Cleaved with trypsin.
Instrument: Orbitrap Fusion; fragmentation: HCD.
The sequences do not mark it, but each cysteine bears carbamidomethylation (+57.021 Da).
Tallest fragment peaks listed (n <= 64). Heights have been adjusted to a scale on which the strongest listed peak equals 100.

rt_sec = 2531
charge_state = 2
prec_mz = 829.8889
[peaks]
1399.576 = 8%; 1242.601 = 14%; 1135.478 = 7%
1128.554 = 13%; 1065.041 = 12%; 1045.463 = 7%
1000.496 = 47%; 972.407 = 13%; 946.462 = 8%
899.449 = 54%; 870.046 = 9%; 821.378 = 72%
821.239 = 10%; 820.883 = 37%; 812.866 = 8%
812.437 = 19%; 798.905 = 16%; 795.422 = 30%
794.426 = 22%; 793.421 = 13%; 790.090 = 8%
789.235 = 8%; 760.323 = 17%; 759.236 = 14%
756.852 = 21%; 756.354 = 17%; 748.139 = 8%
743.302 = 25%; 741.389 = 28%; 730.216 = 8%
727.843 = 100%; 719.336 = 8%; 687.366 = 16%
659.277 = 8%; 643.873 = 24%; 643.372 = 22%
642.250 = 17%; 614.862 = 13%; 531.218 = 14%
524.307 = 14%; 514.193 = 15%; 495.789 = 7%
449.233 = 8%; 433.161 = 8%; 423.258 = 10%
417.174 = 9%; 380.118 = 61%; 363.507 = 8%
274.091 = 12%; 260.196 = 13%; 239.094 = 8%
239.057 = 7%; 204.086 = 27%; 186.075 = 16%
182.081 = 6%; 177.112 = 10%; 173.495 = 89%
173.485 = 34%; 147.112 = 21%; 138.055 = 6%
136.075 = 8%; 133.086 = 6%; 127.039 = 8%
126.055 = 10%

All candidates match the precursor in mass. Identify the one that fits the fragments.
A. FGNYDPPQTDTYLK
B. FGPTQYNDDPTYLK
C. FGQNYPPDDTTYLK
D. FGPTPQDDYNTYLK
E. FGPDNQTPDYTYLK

Which one? E, FGPDNQTPDYTYLK.

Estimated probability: 99%
Fragment ions: y1 (147.112); y2 (260.196); y3 (423.258); y4 (524.307); y5 (687.366); y7 (899.449); y8 (1000.496); y9 (1128.554); y10 (1242.601); y12^2 (727.843); y13^2 (756.354); b4 (417.174); b5 (531.218); b6 (659.277); b7 (760.323); b9 (972.407); b12 (1399.576); b5-17 (514.193); b6-17 (642.250); b7-17 (743.302); precursor-18^2 (820.883); precursor-17^2 (821.378); imm(Y) (136.075); y13^2 13C (756.852)